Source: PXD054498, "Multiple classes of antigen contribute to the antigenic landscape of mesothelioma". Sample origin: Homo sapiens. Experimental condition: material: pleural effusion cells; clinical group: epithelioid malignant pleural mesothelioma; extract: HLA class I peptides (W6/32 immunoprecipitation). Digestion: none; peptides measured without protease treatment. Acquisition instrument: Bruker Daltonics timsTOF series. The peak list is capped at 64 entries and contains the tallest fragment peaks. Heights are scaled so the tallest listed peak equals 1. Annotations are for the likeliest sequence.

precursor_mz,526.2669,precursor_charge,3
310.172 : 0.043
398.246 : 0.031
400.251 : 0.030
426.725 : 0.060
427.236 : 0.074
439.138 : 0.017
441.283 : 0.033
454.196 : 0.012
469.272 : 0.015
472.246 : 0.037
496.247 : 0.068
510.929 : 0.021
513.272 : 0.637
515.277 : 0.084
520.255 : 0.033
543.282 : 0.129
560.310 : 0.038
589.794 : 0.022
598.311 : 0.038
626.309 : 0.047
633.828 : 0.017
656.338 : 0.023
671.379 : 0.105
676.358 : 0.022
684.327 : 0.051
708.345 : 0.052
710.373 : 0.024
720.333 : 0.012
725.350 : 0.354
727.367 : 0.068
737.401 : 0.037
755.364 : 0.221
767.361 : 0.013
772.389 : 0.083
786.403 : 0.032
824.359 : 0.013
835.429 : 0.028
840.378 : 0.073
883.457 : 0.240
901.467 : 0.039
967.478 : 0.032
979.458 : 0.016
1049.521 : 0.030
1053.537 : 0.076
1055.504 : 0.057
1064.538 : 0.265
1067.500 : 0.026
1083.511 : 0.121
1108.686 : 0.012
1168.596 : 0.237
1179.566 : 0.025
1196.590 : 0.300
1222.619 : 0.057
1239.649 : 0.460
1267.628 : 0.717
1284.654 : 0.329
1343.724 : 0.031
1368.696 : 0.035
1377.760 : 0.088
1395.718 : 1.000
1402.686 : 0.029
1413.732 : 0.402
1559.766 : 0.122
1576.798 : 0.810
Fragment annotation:
ion	m/z
y2 +KY	310.172
y7++	426.725
y8 +D	967.478
y9 +P	1064.538
y10 +D	1179.566
b3 +RQL	398.246
b4 +D	513.272
b6 +PD	725.350
b7 +D	840.378
b9 +RS	1083.511
b10 +L	1196.590
b11 +A	1267.628
b12 +K	1395.718
y7-NH3	835.429
y12-H2O	1402.686
b4-NH3	496.247
b8-NH3	979.458
b10-H2O++	589.794
a9	1055.504
a10	1168.596
parent	1576.798
int(SLAK)	400.251
int(DRSL)	472.246
int(PDDRSL)	684.327
Best match: RQLDPDDRSLAKY
Conf.: 99%
Alternative assignments: -
Calculated monoisotopic mass: 1575.8005 Da
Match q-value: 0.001
From protein: Rho GDP-dissociation inhibitor 3 (ARHGDIG, Q99819)
Location: 60-72
Residues whose order the peaks leave open: R1-L3, R8-S9